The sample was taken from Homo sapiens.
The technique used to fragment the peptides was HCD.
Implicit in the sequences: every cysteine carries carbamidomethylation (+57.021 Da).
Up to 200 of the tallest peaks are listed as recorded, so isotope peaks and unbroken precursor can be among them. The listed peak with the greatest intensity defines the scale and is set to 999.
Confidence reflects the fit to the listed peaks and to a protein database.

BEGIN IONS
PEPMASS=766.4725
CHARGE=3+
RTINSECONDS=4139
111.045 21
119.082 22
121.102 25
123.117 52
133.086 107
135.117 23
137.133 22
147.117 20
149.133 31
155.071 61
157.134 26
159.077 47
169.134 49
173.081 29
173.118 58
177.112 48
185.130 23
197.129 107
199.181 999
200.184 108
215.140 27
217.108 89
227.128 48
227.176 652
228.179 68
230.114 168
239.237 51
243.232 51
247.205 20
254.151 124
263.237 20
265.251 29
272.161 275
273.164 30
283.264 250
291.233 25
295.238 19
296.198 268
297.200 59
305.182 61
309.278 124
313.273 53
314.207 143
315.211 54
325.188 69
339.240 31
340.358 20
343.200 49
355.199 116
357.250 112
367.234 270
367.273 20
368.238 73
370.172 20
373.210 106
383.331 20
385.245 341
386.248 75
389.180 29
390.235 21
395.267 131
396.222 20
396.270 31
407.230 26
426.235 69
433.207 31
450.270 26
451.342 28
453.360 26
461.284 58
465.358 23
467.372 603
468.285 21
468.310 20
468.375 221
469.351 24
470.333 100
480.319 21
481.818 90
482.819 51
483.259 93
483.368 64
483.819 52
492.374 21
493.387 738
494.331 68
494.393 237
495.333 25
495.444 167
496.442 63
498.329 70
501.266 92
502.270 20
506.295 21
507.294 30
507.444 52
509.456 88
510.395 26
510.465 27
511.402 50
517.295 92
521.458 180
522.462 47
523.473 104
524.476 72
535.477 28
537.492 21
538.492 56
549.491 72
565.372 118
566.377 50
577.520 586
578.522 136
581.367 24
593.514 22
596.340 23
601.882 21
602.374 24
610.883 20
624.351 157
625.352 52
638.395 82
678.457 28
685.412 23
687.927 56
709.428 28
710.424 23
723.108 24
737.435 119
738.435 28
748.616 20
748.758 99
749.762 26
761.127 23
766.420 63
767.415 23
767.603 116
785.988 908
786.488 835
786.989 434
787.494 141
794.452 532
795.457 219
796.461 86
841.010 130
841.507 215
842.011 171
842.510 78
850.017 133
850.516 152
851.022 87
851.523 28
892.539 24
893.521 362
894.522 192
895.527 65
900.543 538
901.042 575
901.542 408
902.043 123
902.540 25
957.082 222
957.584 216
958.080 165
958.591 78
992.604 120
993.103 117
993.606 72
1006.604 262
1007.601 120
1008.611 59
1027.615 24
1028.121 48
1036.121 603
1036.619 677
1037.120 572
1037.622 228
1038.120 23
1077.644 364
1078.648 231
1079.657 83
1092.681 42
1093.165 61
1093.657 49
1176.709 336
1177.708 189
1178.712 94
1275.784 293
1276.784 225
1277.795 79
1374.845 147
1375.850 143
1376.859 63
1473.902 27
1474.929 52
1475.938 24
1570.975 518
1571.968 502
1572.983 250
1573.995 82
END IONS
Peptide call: ILSAITQPVVVVAIVGLYRTGK (99%)
Elemental formula: C107H185N27O28 | Precursor error: +3.2 ppm | Explained intensity: 73% | Cleavages seen: 17 of 21 | Observed mass: 2296.396 Da
Annotation:
m/z 157.134: internal AI-28
m/z 159.077: internal SA
m/z 169.134: internal PV-28
m/z 185.130: internal AI
m/z 197.129: internal PV
m/z 199.181: a_2
m/z 200.184: a_2 isotope
m/z 215.140: internal IT
m/z 227.176: b_2
m/z 228.179: b_2 isotope
m/z 230.114: internal TQ
m/z 254.151: internal LSA-18
m/z 272.161: internal LSA
m/z 273.164: internal LSA isotope
m/z 296.198: b_3-18
m/z 297.200: b_3-18 isotope
m/z 305.182: y_3
m/z 314.207: b_3
m/z 315.211: b_3 isotope
m/z 325.188: internal QPV
m/z 343.200: internal ITQ
m/z 357.250: a_4
m/z 367.234: b_4-18
m/z 368.238: b_4-18 isotope
m/z 373.210: internal SAIT
m/z 385.245: b_4
m/z 386.248: b_4 isotope
m/z 395.267: internal PVVV
m/z 396.270: internal PVVV isotope
m/z 426.235: internal TQPV
m/z 461.284: y_4
m/z 470.333: a_5
m/z 480.319: b_5-18
m/z 494.331: internal PVVVV
m/z 495.333: internal PVVVV isotope
m/z 498.329: b_5
m/z 565.372: internal PVVVVA
m/z 566.377: internal PVVVVA isotope
m/z 581.367: b_6-18
m/z 624.351: y_5
m/z 625.352: y_5 isotope
m/z 638.395: y_12(2+)
m/z 687.927: y_13(2+)
m/z 709.428: b_7-18
m/z 710.424: b_7-18 isotope
m/z 737.435: y_6
m/z 738.435: y_6 isotope
m/z 785.988: y_15(2+)
m/z 786.488: y_15(2+) isotope
m/z 786.989: y_15(2+) 2nd isotope
m/z 787.494: y_15(2+) 3rd isotope
m/z 794.452: y_7
m/z 795.457: y_7 isotope
m/z 796.461: y_7 2nd isotope
m/z 841.010: y_16-18(2+)
m/z 841.507: y_16-17(2+)
m/z 842.011: y_16-17(2+) isotope
m/z 842.510: y_16-17(2+) 2nd isotope
m/z 850.017: y_16(2+)
m/z 850.516: y_16(2+) isotope
m/z 851.022: y_16(2+) 2nd isotope
m/z 851.523: y_16(2+) 3rd isotope
m/z 893.521: y_8
m/z 894.522: y_8 isotope
m/z 895.527: y_8 2nd isotope
m/z 900.543: y_17(2+)
m/z 901.042: y_17(2+) isotope
m/z 901.542: y_17(2+) 2nd isotope
m/z 902.043: y_17(2+) 3rd isotope
m/z 957.082: y_18(2+)
m/z 957.584: y_18(2+) isotope
m/z 958.080: y_18(2+) 2nd isotope
m/z 992.604: y_19(2+)
m/z 993.103: y_19(2+) isotope
m/z 993.606: y_19(2+) 2nd isotope
m/z 1006.604: y_9
m/z 1007.601: y_9 isotope
m/z 1008.611: y_9 2nd isotope
m/z 1036.121: y_20(2+)
m/z 1036.619: y_20(2+) isotope
m/z 1037.120: y_20(2+) 2nd isotope
m/z 1037.622: y_20(2+) 3rd isotope
m/z 1077.644: y_10
m/z 1078.648: y_10 isotope
m/z 1079.657: y_10 2nd isotope
m/z 1176.709: y_11
m/z 1177.708: y_11 isotope
m/z 1178.712: y_11 2nd isotope
m/z 1275.784: y_12
m/z 1276.784: y_12 isotope
m/z 1277.795: y_12 2nd isotope
m/z 1374.845: y_13
m/z 1375.850: y_13 isotope
m/z 1376.859: y_13 2nd isotope
m/z 1570.975: y_15
m/z 1571.968: y_15 isotope
m/z 1572.983: y_15 2nd isotope
m/z 1573.995: y_15 3rd isotope